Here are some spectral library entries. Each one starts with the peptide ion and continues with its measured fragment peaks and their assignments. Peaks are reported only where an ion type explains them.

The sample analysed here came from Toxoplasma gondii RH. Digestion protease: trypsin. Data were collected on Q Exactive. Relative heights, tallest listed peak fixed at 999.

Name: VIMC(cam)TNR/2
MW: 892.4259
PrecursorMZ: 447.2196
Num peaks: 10
104.05 69 immonium M
175.12 144 y1
185.16 697 a2
213.16 214 b2
341.14 79 y5^2+
390.21 82 y3
550.24 284 y4
664.26 33 y5-NH3
681.28 999 y5
794.36 104 y6
ID confidence: near certain, 98%

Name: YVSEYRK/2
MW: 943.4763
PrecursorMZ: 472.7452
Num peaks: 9
129.10 175 y1-H2O
136.08 768 immonium Y
147.11 50 y1
235.14 844 a2
263.14 182 b2
341.68 126 y5^2+
466.28 197 y3
682.35 999 y5
781.41 125 y6
ID confidence: very likely, 95%

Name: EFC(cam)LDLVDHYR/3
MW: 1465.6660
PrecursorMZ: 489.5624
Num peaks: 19
110.07 91 immonium H
120.08 999 immonium F
133.04 663 immonium C(cam)
175.12 228 y1
201.12 415 int. LD-CO
229.12 347 int. LD
249.12 117 a2
259.11 105 b2-H2O
338.18 96 y2
345.17 131 y5^2+
389.15 259 int. C(cam)LD
401.71 216 y6^2+
419.14 239 b3-H2O
459.23 300 y7^2+
475.24 403 y3
515.77 105 y8^2+
590.26 546 y4
689.33 457 y5
917.44 310 y7
ID confidence: near certain, 99%

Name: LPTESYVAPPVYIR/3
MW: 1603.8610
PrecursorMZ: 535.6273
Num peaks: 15
175.12 139 y1
310.14 129 int. PTE-H2O
324.20 334 y5^2+
328.15 157 int. PTE
360.19 59 int. PVY
372.72 666 y6^2+
451.26 64 y3
550.33 166 y4
647.38 999 y5
673.32 60 b6-H2O
691.33 112 b6
744.44 542 y6
790.39 74 b7
815.47 121 y7
861.43 55 b8
ID confidence: near certain, 99%